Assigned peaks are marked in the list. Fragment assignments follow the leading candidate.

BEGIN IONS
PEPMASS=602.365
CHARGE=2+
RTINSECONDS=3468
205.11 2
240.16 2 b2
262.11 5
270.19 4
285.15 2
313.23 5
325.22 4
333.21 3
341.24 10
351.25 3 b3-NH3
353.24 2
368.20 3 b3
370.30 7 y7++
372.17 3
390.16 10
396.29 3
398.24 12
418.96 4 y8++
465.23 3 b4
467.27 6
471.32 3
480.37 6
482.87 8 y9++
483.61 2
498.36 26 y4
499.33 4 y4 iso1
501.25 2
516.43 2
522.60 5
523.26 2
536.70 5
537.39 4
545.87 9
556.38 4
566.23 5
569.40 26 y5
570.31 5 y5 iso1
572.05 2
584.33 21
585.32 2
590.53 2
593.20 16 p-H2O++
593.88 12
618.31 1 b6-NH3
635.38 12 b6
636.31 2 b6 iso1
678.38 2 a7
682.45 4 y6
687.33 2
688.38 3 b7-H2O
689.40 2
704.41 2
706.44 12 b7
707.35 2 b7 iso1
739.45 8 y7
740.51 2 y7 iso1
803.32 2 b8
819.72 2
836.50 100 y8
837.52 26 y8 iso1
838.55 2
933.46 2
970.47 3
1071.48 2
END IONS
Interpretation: [-17.0265]-QQKPGLAPRLL (99%)
Modifications: cyclisation to pyroglutamate on the N-terminus; Calculated mass: 1202.7135 Da; Intensity explained: 62%; Bonds covered: 7 of 10; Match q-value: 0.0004; Protein match: Immunoglobulin kappa variable 3D-20 (IGKV3D-20, A0A0C4DH25); Residues: 58-68; Organism: Homo sapiens; Neutral mass: 1202.715 Da; Order not shown by the fragments: Q1-Q2, R9-L11

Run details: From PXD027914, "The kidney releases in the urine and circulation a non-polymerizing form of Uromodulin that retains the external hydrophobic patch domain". Sample species: Homo sapiens. Experimental condition: method: Orbitrap Fusion Lumos, chymotrypsin digest, CID. The proteins underwent chymotrypsin digestion. Ions fragmented via CID. The fragment scans are low resolution (about ±0.5 m/z).